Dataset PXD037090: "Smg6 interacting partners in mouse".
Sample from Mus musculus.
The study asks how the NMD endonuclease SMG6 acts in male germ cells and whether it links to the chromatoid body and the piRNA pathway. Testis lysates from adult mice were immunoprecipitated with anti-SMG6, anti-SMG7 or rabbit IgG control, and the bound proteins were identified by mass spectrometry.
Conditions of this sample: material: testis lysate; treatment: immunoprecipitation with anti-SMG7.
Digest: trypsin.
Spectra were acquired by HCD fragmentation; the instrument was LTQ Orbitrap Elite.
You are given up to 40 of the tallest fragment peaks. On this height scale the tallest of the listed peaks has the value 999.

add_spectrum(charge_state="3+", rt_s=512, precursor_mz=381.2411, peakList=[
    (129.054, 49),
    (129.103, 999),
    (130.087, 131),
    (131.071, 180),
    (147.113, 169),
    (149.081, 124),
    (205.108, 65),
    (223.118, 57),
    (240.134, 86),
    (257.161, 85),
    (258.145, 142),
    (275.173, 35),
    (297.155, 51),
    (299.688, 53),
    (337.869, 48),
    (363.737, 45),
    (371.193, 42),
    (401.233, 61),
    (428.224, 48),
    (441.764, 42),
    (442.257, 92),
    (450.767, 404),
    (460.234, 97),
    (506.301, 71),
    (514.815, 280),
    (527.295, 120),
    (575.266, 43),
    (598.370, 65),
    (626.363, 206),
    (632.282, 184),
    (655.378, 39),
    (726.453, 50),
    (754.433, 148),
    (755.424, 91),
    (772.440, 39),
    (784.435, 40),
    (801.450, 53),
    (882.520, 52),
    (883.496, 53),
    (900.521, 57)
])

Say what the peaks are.
147.113,y1
275.173,y2
801.450,y7
401.233,y7^2
900.521,y8
450.767,y8^2
514.815,y9^2
129.103,y1-H2O
130.087,y1-NH3
257.161,y2-H2O
258.145,y2-NH3
784.435,y7-NH3
882.520,y8-H2O
883.496,y8-NH3
441.764,y8-H2O^2
442.257,y8-NH3^2
506.301,y9-NH3^2
428.224,internal VGRD

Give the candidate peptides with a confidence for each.
1. IKVGRDVVQK (confident)

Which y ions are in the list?
y1, y2, y7, y8 and y9.

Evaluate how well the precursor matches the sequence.
The m/z should be 381.2399 in theory, so the error is +3.1 ppm.

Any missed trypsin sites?
Cleavage did not occur after K2 and R5; the total is 2.